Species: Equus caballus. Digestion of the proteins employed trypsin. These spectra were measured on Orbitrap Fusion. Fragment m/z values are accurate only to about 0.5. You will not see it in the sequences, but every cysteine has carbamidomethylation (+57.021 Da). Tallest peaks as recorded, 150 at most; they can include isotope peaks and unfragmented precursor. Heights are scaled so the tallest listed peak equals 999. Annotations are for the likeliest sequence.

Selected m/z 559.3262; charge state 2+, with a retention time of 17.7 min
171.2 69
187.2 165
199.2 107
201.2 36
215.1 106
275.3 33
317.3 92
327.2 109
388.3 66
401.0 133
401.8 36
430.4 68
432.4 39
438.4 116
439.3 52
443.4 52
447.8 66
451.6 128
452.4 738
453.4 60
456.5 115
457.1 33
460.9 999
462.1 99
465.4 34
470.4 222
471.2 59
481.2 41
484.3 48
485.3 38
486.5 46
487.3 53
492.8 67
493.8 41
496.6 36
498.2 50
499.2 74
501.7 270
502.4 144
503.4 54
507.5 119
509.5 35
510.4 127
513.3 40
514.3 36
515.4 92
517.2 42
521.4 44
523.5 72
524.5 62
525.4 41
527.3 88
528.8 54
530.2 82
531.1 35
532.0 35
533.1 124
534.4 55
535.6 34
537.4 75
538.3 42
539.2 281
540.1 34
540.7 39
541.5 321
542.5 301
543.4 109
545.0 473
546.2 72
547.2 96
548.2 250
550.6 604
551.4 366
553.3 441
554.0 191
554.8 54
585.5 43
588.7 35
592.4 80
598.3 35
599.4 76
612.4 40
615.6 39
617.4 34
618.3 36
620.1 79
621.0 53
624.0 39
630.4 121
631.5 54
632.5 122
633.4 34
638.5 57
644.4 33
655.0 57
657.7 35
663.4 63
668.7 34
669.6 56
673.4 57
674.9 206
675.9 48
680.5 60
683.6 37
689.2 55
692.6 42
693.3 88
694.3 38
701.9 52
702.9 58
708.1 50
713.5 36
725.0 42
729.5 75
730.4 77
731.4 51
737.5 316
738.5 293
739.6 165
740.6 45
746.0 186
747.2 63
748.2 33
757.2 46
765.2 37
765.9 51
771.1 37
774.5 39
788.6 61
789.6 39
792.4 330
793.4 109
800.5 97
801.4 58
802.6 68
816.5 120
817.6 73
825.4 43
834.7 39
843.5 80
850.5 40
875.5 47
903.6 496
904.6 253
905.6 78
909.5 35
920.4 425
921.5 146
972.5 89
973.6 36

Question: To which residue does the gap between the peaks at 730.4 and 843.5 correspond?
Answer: The distance between the peaks is 113.1, which fits the residue mass of leucine or isoleucine (L/I), 113.1.

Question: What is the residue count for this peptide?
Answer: Number of residues: 10.

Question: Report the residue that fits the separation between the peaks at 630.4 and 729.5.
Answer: The gap equals 99.1 and corresponds to valine (V), which has a residue mass of 99.1.

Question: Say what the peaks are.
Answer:
| m/z | ion |
|---|---|
| 187.2 | a2 |
| 215.1 | b2 |
| 275.3 | y2 |
| 388.3 | y3 |
| 452.4 | y8++ |
| 550.6 | prec-H2O++ |
| 630.4 | y5 |
| 631.5 | y5 M+1 |
| 729.5 | y6 |
| 730.4 | b7 |
| 816.5 | y7 |
| 817.6 | y7 M+1 |
| 825.4 | b8-H2O |
| 843.5 | b8 |
| 903.6 | y8 |
| 904.6 | y8 M+1 |

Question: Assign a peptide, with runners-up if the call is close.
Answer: DVSSVELLKK (99%)